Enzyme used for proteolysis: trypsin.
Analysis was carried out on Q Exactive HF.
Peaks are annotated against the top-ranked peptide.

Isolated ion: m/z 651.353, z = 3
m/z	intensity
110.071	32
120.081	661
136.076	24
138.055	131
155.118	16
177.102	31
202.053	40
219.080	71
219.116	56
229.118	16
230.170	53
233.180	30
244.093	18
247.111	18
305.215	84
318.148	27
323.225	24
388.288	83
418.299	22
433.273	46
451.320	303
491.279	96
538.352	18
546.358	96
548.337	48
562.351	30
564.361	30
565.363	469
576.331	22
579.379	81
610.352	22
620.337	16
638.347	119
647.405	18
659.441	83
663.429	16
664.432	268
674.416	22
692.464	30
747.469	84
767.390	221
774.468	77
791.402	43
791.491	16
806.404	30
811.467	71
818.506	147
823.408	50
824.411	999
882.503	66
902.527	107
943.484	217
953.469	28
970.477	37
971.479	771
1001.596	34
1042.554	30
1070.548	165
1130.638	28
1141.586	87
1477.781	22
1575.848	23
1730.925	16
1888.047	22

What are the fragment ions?
451.32: y1 +K[+304.2071]
565.36: y2 +N
664.43: y3 +V
811.47: y4 +M[+15.9949]
882.50: y5 +A
491.28: b2 +[+304.2071]-GE
638.35: b3 +F
767.39: b4 +E
824.41: b5 +G
971.48: b6 +F
1070.55: b7 +V
1141.59: b8 +A
548.34: y2-NH3
647.41: y3-NH3
747.47: y4-CH4SO
818.51: y5-CH4SO
620.34: b3-H2O
806.40: b5-H2O
953.47: b6-H2O
610.35: a3
943.48: a6
1042.55: a7
219.08: int(AM[+15.9949])
219.12: int(M[+15.9949]V-CO)
247.11: int(M[+15.9949]V)
318.15: int(VAM[+15.9949])
120.08: immonium F
305.22: whole tag

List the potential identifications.
[+304.2071]-GEFEGFVAM[+15.9949]VNK[+304.2071] (prob. 99%)